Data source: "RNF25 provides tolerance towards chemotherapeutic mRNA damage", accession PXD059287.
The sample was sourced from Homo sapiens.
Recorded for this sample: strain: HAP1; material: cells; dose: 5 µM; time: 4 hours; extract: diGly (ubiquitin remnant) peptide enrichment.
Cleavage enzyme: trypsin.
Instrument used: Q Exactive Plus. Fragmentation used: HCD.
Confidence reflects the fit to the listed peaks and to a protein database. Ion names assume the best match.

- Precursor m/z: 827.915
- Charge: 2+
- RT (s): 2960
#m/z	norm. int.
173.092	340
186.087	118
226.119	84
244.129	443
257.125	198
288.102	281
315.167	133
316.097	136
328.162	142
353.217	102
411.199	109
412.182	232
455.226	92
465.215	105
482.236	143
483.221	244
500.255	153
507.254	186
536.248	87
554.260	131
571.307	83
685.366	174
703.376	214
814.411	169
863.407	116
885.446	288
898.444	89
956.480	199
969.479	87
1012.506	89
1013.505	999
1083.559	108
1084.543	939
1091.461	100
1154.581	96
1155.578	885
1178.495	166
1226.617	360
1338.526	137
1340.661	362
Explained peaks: y3 +R[Label:13C(6)15N(4)]AP = 353.217 | y6 +NAF = 685.366 | y7 +E = 814.411 | y8 +A = 885.446 | y9 +A = 956.480 | y10 +G = 1013.505 | y10^2+ = 507.254 | y11 +A = 1084.543 | y12 +A = 1155.578 | y13 +A = 1226.617 | y14 +N = 1340.661 | b2 +TA = 173.092 | b3 +A = 244.129 | b4 +A = 315.167 | b3-18 = 226.119 | b5-18 = 411.199 | b5-17 = 412.182 | b6-18 = 482.236 | b6-17 = 483.221 | b7-17 = 554.260 | AN internal = 186.087 | AAN internal = 257.125 | AAAN internal = 328.162
Top hit: TAAANAAAGAAENAFR[Label:13C(6)15N(4)]AP, 0.99
Calculated mass: 1653.8099 Da
Explained intensity: 77%
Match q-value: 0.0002
Neutral mass: 1653.815 Da
Residues whose order the peaks leave open: T1-A2, N13-F15, R16-P18